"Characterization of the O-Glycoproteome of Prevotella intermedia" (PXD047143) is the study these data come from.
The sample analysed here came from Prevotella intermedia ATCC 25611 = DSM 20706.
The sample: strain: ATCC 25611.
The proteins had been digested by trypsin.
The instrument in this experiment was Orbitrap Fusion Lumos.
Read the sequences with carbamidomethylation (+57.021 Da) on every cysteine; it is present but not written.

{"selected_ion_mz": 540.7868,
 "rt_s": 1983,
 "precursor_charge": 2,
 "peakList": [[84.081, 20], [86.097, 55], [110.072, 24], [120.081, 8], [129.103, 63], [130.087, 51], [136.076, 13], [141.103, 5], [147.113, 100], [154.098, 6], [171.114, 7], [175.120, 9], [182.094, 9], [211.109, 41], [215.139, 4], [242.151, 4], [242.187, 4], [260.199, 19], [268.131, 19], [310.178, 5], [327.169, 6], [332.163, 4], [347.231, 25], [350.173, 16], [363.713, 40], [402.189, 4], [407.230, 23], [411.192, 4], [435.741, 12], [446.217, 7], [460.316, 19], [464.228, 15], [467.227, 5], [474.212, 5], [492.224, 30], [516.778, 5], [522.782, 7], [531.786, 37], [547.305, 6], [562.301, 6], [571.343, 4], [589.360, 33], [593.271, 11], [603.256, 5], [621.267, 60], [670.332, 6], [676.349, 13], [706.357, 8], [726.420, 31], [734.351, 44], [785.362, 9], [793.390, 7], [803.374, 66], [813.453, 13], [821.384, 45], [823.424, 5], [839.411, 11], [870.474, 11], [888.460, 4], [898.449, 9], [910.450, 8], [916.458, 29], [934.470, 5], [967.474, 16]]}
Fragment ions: 147.113 = y1 +K, 260.199 = y2 +L, 347.231 = y3 +S, 460.316 = y4 +L, 589.360 = y5 +E, 726.420 = y6 +H, 363.713 = y6^2, 813.453 = y7 +S, 407.230 = y7^2, 870.474 = y8 +G, 435.741 = y8^2, 211.109 = b2 +IN[Ammonia-loss], 268.131 = b3 +G, 492.224 = b5 +SH, 621.267 = b6 +E, 734.351 = b7 +L, 821.384 = b8 +S, 411.192 = b8^2, 934.470 = b9 +L, 129.103 = y1-H2O, 130.087 = y1-NH3, 242.187 = y2-H2O, 474.212 = b5-H2O, 603.256 = b6-H2O, 803.374 = b8-H2O, 402.189 = b8-H2O^2, 916.458 = b9-H2O, 464.228 = a5, 593.271 = a6, 706.357 = a7, 793.390 = a8, 531.786 = precursor-H2O^2, 467.227 = int SHEL, 84.081 = K-NH3 immonium, 86.097 = L/I immonium, 110.072 = H immonium
Best hit: IN[Ammonia-loss]GSHELSLK
Match confidence: 0.75
Measured neutral mass: 1079.559 Da